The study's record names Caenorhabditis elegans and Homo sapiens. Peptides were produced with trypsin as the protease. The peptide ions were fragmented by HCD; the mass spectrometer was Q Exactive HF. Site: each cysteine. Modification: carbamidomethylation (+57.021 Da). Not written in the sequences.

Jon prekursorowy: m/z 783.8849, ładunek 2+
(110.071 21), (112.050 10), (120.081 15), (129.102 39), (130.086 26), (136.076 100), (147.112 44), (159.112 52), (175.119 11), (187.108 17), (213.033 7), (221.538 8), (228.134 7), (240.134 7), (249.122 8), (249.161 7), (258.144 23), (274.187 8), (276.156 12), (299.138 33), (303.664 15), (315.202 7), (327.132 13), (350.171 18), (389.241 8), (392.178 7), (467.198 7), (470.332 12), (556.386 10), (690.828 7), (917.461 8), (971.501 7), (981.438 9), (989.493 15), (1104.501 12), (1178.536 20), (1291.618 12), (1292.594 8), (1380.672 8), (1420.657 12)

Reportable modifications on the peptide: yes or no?
No, there is none to report.

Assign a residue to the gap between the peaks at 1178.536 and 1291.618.
A residue mass of 113.084, that of leucine or isoleucine (L/I), matches the observed gap of 113.082.

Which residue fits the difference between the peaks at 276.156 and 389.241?
The spacing of 113.085 matches leucine or isoleucine (L/I), whose residue mass is 113.084.

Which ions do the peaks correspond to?
129.102 = y1-H2O; 130.086 = y1-NH3; 136.076 = immonium Y; 147.112 = y1; 159.112 = a2; 187.108 = b2; 258.144 = y2-H2O; 276.156 = y2; 350.171 = b3; 389.241 = y3; 690.828 = y11++; 989.493 = y8; 1178.536 = b10; 1291.618 = b11; 1380.672 = y11; 1420.657 = b12

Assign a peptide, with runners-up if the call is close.
SVYIDARDEELEK 99%

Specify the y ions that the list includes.
y1, y2, y3, y8 and y11.

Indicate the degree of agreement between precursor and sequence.
The calculated m/z is 783.8859, so the error is -1.3 ppm.